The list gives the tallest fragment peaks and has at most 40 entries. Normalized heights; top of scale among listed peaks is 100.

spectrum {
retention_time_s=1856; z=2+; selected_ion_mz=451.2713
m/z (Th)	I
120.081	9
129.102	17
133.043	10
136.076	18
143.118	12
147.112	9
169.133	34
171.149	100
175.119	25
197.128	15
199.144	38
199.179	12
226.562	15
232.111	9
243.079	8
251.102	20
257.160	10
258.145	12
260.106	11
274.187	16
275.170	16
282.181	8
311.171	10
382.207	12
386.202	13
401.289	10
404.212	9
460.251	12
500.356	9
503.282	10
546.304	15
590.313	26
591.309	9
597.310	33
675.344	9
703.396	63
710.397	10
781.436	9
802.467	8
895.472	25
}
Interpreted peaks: a2 at 171.149; y6 at 703.396; b2 at 199.144; y5 at 590.313; y1-H2O at 129.102; y2 at 275.170; y3-H2O at 386.202; y2-NH3 at 258.145; y2-H2O at 257.160; y4 at 503.282; y3 at 404.212; y1 at 147.112; y7 at 802.467
Proposed peptide: VVLSVEQK
Conf.: 0.99
Could also be: n/a
PTMs: none | Formula: C40H72N10O13 | Monoisotopic mass: 900.5280 Da | Backbone bonds with an ion: 7 of 7 | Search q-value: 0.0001 | Order taken from the database: none

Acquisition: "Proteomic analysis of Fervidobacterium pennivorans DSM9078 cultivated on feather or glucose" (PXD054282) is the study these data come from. The analysed material came from Fervidobacterium pennivorans DSM 9078. Experimental condition: strain: DSM 9078; genome: CP003260. Proteins were cut into peptides with trypsin. Instrument of acquisition: Orbitrap Exploris 480.